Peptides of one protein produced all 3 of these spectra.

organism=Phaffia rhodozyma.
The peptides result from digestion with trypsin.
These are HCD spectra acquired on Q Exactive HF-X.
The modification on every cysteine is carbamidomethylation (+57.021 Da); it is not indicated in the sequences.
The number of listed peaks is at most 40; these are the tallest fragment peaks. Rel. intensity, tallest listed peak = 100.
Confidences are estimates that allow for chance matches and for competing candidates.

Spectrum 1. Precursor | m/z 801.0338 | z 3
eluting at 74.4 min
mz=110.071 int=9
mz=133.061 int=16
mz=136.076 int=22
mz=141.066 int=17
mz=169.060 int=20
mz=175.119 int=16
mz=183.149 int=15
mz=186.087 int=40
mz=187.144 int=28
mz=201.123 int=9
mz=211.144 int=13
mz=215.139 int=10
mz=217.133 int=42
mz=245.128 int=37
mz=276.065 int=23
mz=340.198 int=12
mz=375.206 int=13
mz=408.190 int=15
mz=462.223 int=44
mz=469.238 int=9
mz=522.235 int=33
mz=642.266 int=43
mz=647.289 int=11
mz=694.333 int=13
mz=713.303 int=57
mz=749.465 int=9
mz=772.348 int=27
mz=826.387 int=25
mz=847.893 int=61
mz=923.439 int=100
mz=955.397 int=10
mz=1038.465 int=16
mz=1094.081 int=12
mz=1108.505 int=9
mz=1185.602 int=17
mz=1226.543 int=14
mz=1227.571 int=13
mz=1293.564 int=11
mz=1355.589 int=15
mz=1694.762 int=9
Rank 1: ANPFYNPK(gg)ESTDPLASCGYR
Match probability: 0.99
Alternatives: none close
Assigned peaks: y1 at 175.119 | y5 at 642.266 | y6 at 713.303 | y7 at 826.387 | y8 at 923.439 | y8(2+) at 462.223 | y9 at 1038.465 | y11 at 1226.543 | y12 at 1355.589 | y14(2+) at 847.893 | y18(2+) at 1108.505 | b2 at 186.087 | b2-NH3 at 169.060 | internal PL-CO at 183.149 | internal PL at 211.144 | internal PF-CO at 217.133 | internal PF at 245.128 | internal PK(gg) at 340.198 | internal PFY at 408.190 | internal PK(gg)E at 469.238 | internal NPFY at 522.235 | internal PK(gg)ESTD at 772.348 | Imm-Y at 136.076

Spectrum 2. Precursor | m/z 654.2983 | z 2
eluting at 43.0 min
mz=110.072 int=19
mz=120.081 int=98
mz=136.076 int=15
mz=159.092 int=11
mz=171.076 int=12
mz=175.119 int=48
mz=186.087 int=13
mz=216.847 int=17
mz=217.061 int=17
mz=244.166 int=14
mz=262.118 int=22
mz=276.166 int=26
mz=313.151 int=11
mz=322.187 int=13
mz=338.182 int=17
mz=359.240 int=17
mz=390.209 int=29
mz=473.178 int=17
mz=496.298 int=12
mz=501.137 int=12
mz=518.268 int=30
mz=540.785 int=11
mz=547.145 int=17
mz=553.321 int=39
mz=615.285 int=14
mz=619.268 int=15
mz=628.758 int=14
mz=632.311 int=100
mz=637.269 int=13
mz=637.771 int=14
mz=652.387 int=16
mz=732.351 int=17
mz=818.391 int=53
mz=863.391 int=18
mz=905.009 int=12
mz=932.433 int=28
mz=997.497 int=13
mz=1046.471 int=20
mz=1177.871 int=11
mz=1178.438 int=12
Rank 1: GGFNNWNQNTR
Match probability: 0.99
Alternatives: none close
Assigned peaks: y1 at 175.119 | y2 at 276.166 | y3 at 390.209 | y4 at 518.268 | y5 at 632.311 | y6 at 818.391 | y7 at 932.433 | y8 at 1046.471 | b3 at 262.118 | y5-NH3 at 615.285 | b5-NH3 at 473.178 | Imm-F at 120.081 | Imm-W at 159.092

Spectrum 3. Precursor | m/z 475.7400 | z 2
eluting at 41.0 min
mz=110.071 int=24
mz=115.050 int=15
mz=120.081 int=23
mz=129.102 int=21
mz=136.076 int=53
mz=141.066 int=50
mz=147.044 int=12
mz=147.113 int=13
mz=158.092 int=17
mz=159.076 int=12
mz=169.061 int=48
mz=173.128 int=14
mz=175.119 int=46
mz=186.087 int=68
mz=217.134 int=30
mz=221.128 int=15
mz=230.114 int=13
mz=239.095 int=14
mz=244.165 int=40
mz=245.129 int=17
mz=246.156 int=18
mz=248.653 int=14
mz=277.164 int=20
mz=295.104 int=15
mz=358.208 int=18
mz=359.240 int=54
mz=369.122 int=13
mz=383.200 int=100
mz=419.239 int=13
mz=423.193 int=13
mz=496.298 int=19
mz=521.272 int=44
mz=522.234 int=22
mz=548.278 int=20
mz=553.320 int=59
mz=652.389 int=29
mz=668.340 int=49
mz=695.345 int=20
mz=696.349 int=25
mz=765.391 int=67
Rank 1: ANPFYNPK
Match probability: 0.99
Alternatives: none close
Assigned peaks: y1 at 147.113 | y2 at 244.165 | y3 at 358.208 | y4 at 521.272 | y5 at 668.340 | y6 at 765.391 | y6(2+) at 383.200 | b2 at 186.087 | y1-H2O at 129.102 | b2-NH3 at 169.061 | a2 at 158.092 | internal PF-CO at 217.134 | internal PF at 245.129 | internal NPFY at 522.234 | Imm-F at 120.081 | Imm-Y at 136.076

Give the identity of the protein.
Eukaryotic translation initiation factor 3 subunit D (A0A0F7SMQ5).

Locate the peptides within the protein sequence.
GGFNNWNQNTR (160-170), ANPFYNPK (363-370), ANPFYNPKESTDPLASCGYR (363-382).

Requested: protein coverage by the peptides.
They account for 31 of the protein's 574 residues (5%).